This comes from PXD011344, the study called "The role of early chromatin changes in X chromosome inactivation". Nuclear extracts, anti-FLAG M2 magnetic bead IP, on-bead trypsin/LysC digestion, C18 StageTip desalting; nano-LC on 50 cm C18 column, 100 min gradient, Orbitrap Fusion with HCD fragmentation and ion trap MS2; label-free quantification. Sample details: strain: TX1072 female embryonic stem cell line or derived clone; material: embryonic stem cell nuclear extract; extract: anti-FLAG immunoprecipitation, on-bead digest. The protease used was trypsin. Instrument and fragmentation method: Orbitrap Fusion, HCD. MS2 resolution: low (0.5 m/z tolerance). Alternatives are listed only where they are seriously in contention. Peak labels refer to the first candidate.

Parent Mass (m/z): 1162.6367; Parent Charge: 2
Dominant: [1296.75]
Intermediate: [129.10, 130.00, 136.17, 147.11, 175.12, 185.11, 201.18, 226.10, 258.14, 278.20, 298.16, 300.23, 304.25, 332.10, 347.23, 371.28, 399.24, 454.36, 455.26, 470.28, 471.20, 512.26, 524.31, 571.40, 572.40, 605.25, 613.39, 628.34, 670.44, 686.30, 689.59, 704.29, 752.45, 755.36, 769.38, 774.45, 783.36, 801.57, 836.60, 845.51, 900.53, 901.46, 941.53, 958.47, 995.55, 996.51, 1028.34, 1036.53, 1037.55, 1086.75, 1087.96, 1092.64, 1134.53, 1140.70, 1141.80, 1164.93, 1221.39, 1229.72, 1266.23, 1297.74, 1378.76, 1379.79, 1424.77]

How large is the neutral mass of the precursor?
That works out to 2323.259 Da: (m/z − 1.00728) × 2.

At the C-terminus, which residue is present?
R (arginine).

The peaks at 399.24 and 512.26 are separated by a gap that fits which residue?
They sit 113.02 apart, and that matches leucine or isoleucine (L/I) (residue mass 113.08).

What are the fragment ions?
m/z 175.12: y1 +R
m/z 774.45: y7
m/z 845.51: y8 +A
m/z 958.47: y9 +L
m/z 1086.75: y11 +GA
m/z 1296.75: y13 +PL
m/z 1424.77: y14 +Q
m/z 300.23: b3 +VSL
m/z 399.24: b4 +V
m/z 512.26: b5 +L
m/z 769.38: b7 +EQ
m/z 900.53: b8 +M
m/z 1028.34: b9 +Q
m/z 258.14: y2-18
m/z 571.40: y5-18
m/z 941.53: y9-17
m/z 752.45: b7-17
m/z 613.39: a6
m/z 371.28: a4 or y3-18
m/z 1297.74: y13 isotope

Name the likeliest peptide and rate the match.
VSLVLEQMQPLGALAGQAELTR, 99%